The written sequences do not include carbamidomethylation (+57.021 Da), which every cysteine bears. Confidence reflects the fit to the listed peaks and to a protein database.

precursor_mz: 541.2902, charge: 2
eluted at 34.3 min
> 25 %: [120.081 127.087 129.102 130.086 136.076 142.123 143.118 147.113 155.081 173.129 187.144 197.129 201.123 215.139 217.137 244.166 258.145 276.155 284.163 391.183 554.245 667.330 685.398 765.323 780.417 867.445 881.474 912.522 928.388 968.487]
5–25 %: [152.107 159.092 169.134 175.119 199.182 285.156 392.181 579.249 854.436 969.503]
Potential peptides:
1) LTSILYDEK	firm
Precursor mass error: -4.1 ppm
Bond coverage: 8 of 8
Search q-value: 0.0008
Measured neutral mass: 1080.566 Da
Fragment matches: y1 147.11, y2 276.16, y3 391.18, y4 554.25, y5 667.33, y6 780.42, y7 867.45, y8 968.49, b2 215.14, y1-H2O 129.10, y1-NH3 130.09, y2-H2O 258.15, b2-H2O 197.13, b3-H2O 284.16, a2 187.14, int SI-CO 173.13, int SI 201.12, int LYD 392.18, imm. Y 136.08

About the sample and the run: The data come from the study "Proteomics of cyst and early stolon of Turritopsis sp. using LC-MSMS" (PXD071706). Sample details: organism: Turritopsis sp; material: early stolon; treatment: mechanical injury. The digesting enzyme was trypsin. MS instrument: LTQ Orbitrap | fragmentation: HCD.